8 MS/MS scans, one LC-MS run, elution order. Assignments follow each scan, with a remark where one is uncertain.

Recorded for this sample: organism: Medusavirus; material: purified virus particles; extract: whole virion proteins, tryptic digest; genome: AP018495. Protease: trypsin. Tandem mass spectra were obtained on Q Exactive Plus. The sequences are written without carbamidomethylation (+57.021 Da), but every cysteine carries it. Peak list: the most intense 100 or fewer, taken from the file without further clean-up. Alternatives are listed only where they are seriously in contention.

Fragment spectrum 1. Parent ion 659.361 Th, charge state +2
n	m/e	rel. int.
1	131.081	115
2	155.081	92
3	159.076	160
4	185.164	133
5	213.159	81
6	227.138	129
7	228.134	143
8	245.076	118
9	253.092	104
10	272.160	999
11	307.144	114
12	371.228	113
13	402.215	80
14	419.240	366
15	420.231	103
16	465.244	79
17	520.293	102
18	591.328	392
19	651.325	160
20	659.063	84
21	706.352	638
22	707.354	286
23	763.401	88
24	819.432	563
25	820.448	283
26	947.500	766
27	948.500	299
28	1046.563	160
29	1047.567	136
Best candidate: SAIVQIDATPFR
Probability: 99%
Molecular formula: C59H96N16O18 | Matched intensity: 81% | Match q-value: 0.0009
Matched peaks: 272.160: b3; 947.500: y8; 706.352: y6; 819.432: y7; 591.328: y5; 419.240: y3; 948.500: y8 13C; 707.354: y6 13C; 159.076: b2; 1046.563: y9; 228.134: internal VQ; 1047.567: y9 13C; 185.164: internal IV-CO; 131.081: a2; 371.228: b4; 520.293: y4; 213.159: internal IV; 402.215: y3-NH3; 465.244: y8-H2O^2+

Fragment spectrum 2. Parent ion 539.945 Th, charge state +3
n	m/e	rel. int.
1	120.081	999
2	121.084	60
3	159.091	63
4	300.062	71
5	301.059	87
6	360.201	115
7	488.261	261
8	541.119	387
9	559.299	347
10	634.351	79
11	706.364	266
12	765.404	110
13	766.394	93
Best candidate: KALSAYMFFAQANR
Probability: 90%
Molecular formula: C74H112N20O19S | Matched intensity: 76% | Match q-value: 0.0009
Matched peaks: 120.081: imm(F); 559.299: y5; 706.364: y6; 488.261: y4; 360.201: y3; 765.404: b7; 634.351: b6; 121.084: imm(F) 13C

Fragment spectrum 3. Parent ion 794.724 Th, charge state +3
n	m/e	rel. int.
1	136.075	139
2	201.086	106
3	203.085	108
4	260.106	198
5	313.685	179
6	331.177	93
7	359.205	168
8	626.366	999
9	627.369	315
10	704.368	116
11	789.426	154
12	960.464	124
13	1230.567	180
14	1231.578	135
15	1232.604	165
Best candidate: AEFYNHVVLSGGSTMYPGLPSR
Probability: 60%
Matched peaks: 626.366: y6; 627.369: y6 13C; 313.685: y6^2+; 359.205: y3; 789.426: y7; 136.075: imm(Y); 960.464: b8; 201.086: b2

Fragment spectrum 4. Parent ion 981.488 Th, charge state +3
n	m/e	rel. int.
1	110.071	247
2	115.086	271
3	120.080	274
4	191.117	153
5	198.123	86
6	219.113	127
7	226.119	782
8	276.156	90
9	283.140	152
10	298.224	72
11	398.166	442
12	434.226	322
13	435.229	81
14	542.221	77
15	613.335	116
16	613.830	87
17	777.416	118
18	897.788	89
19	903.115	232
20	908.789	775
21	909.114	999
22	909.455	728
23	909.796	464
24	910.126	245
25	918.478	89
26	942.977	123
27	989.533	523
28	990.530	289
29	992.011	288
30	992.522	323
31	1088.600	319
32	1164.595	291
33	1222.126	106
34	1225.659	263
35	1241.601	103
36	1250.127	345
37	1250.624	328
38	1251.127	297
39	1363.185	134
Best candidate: FAPQGDGSTVVNTDSLQHVATNLGVSAEK
Probability: 90%
Molecular formula: C125H200N36O46 | Matched intensity: 65% | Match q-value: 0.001
Matched peaks: 226.119: internal PQ; 908.789: y27^3+; 989.533: y10; 398.166: internal PQGD; 1250.127: y25^2+; 1250.624: y25^2+ 13C; 992.522: y19^2+ 13C; 434.226: y4; 1088.600: y11; 1251.127: y25^2+ 13C2; 990.530: y10 13C; 992.011: y19^2+; 120.080: imm(F); 1225.659: y12; 110.071: imm(H); 191.117: a2; 283.140: internal PQG; 219.113: b2; 777.416: y15^2+; 613.335: y12^2+; 1241.601: y25-NH3^2+; 276.156: y2; 918.478: y9; 198.123: internal PQ-CO; 435.229: y4 13C; 542.221: internal PQGDGS

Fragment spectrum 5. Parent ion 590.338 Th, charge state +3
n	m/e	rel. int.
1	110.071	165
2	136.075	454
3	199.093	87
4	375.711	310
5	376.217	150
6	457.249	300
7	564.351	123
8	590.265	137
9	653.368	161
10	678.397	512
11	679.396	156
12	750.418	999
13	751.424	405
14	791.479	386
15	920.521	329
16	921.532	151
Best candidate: KGPAPLNLEVPPYVFK
Probability: 90%
Molecular formula: C86H133N19O21 | Matched intensity: 86% | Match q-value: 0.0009
Matched peaks: 750.418: y6; 678.397: b7; 136.075: imm(Y); 751.424: y6 13C; 791.479: b8; 920.521: b9; 375.711: y6^2+; 653.368: y5; 679.396: b7 13C; 921.532: b9 13C; 376.217: y6^2+ 13C; 564.351: b6

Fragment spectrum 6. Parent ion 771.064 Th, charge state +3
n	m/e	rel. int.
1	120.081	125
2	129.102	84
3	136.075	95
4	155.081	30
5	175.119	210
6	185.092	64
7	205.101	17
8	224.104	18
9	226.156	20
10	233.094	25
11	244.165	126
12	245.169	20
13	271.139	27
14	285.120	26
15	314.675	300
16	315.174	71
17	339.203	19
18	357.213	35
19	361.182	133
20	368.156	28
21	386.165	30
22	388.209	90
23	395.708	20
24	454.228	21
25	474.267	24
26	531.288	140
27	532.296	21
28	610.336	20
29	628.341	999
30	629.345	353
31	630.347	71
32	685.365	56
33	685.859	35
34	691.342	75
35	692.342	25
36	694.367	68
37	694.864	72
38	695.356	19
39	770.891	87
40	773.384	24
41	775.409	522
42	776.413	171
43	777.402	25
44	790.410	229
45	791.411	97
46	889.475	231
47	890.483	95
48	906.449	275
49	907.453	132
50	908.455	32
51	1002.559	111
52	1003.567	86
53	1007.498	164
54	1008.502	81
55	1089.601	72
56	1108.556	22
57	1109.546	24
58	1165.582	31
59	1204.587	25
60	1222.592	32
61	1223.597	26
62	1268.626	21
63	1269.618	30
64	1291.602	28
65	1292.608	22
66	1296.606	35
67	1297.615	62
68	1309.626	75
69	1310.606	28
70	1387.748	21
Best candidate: KDLYGNVVLSGGTTMFPGIADR
Probability: 99%
Molecular formula: C102H163N27O32S | Matched intensity: 87% | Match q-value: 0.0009
Matched peaks: 628.341: y6; 775.409: y7; 629.345: y6 13C; 314.675: y6^2+; 906.449: y8; 889.475: b8; 790.410: b7; 175.119: y1; 776.413: y7 13C; 1007.498: y9; 531.288: y5; 361.182: y3; 907.453: y8 13C; 120.081: imm(F); 1002.559: b9; 791.411: b7 13C; 890.483: b8 13C; 136.075: imm(Y); 388.209: y7^2+; 1003.567: b9 13C; 1008.502: y9 13C; 691.342: b6; 1309.626: y13; 694.864: b14-NH3^2+; 1089.601: b10; 315.174: y6^2+ 13C; 630.347: y6 13C2; 694.367: b14-H2O^2+; 357.213: b3; 1222.592: y12; 908.455: y8 13C2; 1165.582: y11; 155.081: internal PG; 1291.602: y13-H2O; 271.139: internal GNV; 1223.597: y12 13C; 692.342: b6 13C; 1204.587: y12-H2O; 233.094: internal TM; 474.267: y4; 773.384: b7-NH3; 1108.556: y10; 1292.608: y13-H2O 13C; 532.296: y5 13C; 454.228: internal PGIAD; 610.336: y6-H2O; 395.708: b7^2+; 339.203: b3-H2O; 205.101: internal TM-CO

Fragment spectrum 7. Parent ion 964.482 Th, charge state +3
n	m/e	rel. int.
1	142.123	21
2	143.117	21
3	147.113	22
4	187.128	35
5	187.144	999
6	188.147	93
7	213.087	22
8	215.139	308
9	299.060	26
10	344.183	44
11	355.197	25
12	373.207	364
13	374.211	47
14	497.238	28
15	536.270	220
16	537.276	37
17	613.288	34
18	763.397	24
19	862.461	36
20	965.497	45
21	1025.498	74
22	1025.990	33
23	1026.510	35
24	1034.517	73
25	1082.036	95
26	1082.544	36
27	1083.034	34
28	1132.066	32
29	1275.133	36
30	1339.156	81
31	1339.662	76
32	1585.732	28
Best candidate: TIETANVIISTYHDDALGDVQVYPEK
Probability: 90%
Molecular formula: C128H199N31O45 | Matched intensity: 88% | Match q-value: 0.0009
Matched peaks: 187.144: a2; 373.207: y3; 215.139: b2; 536.270: y4; 1082.036: y19^2+; 188.147: a2 13C; 1339.156: y24^2+; 1339.662: y24^2+ 13C; 1025.498: y18^2+; 1034.517: y9; 374.211: y3 13C; 344.183: b3; 537.276: y4 13C; 862.461: y7; 1082.544: y19^2+ 13C; 613.288: b6-NH3; 1585.732: y14; 355.197: y3-H2O; 763.397: y6; 147.113: y1

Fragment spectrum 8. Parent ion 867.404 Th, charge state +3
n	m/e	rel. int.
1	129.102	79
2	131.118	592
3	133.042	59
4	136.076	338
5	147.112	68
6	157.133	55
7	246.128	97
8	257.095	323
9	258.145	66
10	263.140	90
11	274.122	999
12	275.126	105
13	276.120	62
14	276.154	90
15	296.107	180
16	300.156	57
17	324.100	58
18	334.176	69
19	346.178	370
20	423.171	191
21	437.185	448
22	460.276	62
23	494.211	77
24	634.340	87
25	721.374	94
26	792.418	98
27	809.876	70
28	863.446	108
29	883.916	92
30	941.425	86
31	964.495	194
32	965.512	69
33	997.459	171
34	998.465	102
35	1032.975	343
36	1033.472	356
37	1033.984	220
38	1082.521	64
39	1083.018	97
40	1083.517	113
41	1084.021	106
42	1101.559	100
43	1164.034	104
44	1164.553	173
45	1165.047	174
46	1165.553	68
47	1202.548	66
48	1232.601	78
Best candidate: LCYVALDFEQEMHTAASSSALEK
Probability: 99%
Molecular formula: C112H174N28O39S2 | Matched intensity: 67% | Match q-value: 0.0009
Matched peaks: 274.122: b2; 437.185: b3; 1033.472: y19^2+ 13C; 1032.975: y19^2+; 136.076: imm(Y); 964.495: y10; 423.171: internal CYV; 296.107: internal CY-CO; 997.459: y18^2+; 1083.517: y20^2+ 13C2; 863.446: y9; 1084.021: y20^2+ 13C3; 275.126: b2 13C; 1164.034: y21^2+; 1101.559: y11; 792.418: y8; 246.128: a2; 1083.018: y20^2+ 13C; 721.374: y7; 276.154: y2; 263.140: internal YV; 634.340: y6; 129.102: y1-H2O; 1232.601: y12; 809.876: y15^2+; 334.176: internal YVA; 147.112: y1; 258.145: y2-H2O; 1082.521: y20^2+; 460.276: y4; 133.042: imm(C(cam)); 324.100: internal CY; 300.156: internal ALD